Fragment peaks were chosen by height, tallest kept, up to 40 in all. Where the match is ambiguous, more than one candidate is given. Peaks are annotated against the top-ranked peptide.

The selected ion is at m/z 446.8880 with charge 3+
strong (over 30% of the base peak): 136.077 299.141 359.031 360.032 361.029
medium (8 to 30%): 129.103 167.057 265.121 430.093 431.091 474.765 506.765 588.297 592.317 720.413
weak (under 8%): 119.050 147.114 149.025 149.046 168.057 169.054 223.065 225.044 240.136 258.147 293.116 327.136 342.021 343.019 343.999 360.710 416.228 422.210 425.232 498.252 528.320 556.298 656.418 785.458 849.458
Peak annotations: Imm-Y at 136.077; a2 at 299.141; y8^2+ at 506.765; y5 at 592.317; y1-18 at 129.103; y9^2+ at 588.297; y6 at 720.413; YE-28 internal at 265.121; y8-64^2+ at 474.765; y7 at 849.458; b2 at 327.136; y9-64^2+ at 556.298; y5-64 at 528.320; y6-64 at 656.418; y6^2+ at 360.710; y3 at 422.210; y7-18^2+ at 416.228; YE internal at 293.116; y7-64 at 785.458; y7^2+ at 425.232; y2-17 at 258.147; y1 at 147.114; y8-17^2+ at 498.252
Peptide: YYYEKGIM[+15.9949]QK
Confidence in the match: 99%
Modified residues: oxidation on M8
Explained intensity: 51%
Cleavages seen: 7 of 9
Precursor neutral mass: 1337.642 Da

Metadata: The biological source of the sample is Homo sapiens. Cleavage enzyme: trypsin. Fragmentation mode: HCD.